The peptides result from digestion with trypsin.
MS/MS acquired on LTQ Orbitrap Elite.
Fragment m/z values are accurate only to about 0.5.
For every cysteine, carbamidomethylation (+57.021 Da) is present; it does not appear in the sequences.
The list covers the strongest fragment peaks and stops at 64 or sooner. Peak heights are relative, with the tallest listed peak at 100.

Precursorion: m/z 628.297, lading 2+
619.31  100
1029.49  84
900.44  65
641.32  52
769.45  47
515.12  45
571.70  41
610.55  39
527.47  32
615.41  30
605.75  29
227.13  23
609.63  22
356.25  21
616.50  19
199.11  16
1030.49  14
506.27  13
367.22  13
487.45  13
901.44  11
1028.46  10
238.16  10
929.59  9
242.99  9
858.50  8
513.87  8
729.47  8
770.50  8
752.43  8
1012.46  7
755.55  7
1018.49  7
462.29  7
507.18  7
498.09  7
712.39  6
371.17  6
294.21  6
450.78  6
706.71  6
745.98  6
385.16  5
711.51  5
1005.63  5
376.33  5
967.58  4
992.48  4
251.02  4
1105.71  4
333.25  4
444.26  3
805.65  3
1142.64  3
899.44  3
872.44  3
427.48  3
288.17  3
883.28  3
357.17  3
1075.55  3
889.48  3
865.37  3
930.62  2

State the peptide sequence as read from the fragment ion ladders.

Precursor record: m/z 628.297 | charge 2+ | neutral mass 1254.579 Da.

Reading the y ions from the C-terminus, with water plus a proton (19.018) as the start:
y 238.16: +219.14 = an unread stretch
y 367.22: +129.06 = E
y 527.47: +160.25 = C(+57.02)
y 641.32: +113.85 = N
y 769.45: +128.13 = K/Q
y 900.44: +130.99 = M
y 1029.49: +129.05 = E
y 1142.64: +113.15 = L/I
Beyond the last y ion, up to the whole peptide (MH+): 112.95 = L/I

In the b series, reading runs from the N-terminus and begins at a proton (1.007):
b2 227.13: +226.12 = possibly E + P, or L/I + L/I (order not shown)
b3 356.25: +129.12 = E
b4 487.45: +131.20 = M
b5 615.41: +127.96 = K/Q
b6 729.47: +114.06 = N
b7 889.48: +160.01 = C(+57.02)
b8 1018.49: +129.01 = E
b9 1075.55: +57.06 = G
Step from the final b ion to the whole peptide (MH+ - H2O): 162.03 = an unread stretch

Sequence with mass gaps: LLEM(K/Q)NCEG{162.03}. Mass does not tell L from I, so L stands for either.

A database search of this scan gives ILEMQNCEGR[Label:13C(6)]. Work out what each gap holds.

R[Label:13C(6)] accounts for the 162.03 gap (calc. 162.121).
Total: 1254.579 Da calculated, 1254.579 Da from the precursor.

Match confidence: 99%
Peaks accounted for: y2 at 238.16 | y3 at 367.22 | y4 at 527.47 | y5 at 641.32 | y6 at 769.45 | y7 at 900.44 | y7^2+ at 450.78 | y8 at 1029.49 | y8^2+ at 515.12 | y9 at 1142.64 | y9^2+ at 571.70 | b2 at 227.13 | b3 at 356.25 | b4 at 487.45 | b5 at 615.41 | b6 at 729.47 | b7 at 889.48 | b8 at 1018.49 | b9 at 1075.55 | y6-NH3 at 752.43 | y8-NH3 at 1012.46 | y8-H2O^2+ at 506.27 | b6-H2O at 711.51 | b6-NH3 at 712.39 | b7-NH3 at 872.44 | a2 at 199.11 | parent-H2O^2+ at 619.31 | b3 isotope at 357.17 | y6 isotope at 770.50 | y7 isotope at 901.44 | y8 isotope at 1030.49